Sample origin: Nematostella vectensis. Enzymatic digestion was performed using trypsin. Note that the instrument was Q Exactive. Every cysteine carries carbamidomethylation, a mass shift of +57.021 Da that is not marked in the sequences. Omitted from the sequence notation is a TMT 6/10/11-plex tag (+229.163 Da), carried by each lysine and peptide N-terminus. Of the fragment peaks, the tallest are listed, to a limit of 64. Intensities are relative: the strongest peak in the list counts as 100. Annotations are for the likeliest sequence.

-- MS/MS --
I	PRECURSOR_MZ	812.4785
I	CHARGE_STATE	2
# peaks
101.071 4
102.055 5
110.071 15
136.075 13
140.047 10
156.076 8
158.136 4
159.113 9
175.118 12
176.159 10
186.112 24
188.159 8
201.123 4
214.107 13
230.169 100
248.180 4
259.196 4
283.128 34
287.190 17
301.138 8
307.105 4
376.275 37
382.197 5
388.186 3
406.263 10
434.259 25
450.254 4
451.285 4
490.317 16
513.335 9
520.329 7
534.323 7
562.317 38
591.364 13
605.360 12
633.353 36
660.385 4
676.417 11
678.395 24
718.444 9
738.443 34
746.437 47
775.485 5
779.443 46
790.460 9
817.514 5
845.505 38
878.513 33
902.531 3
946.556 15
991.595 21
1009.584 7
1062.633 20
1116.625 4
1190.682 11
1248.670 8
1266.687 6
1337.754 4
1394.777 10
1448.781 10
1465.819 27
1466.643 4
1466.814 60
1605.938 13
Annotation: 376.275: y1; 490.317: y2; 591.364: y3; 678.395: y4; 779.443: y5; 878.513: y6; 991.595: y7; 1062.633: y8; 1190.682: y9; 1337.754: y10; 287.190: b1; 434.259: b2; 562.317: b3; 633.353: b4; 746.437: b5; 845.505: b6; 946.556: b7; 1248.670: b10; 660.385: y4-H2O; 1116.625: b9-H2O; 259.196: a1; 406.263: a2; 534.323: a3; 605.360: a4; 718.444: a5; 817.514: a6; 201.123: internal VT; 101.071: imm Q; 230.169: whole tag
Proposed peptide: GFQALVTSTNK, probability 0.99
PTMs: only the fixed ones | Elemental formula: C67[13C]8H124N16[15N]2O21 | Calculated mass: 1622.9398 Da | Precursor error: +1.7 ppm | Matched intensity: 60% | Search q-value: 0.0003 | Organism: Nematostella vectensis | Neutral mass: 1622.942 Da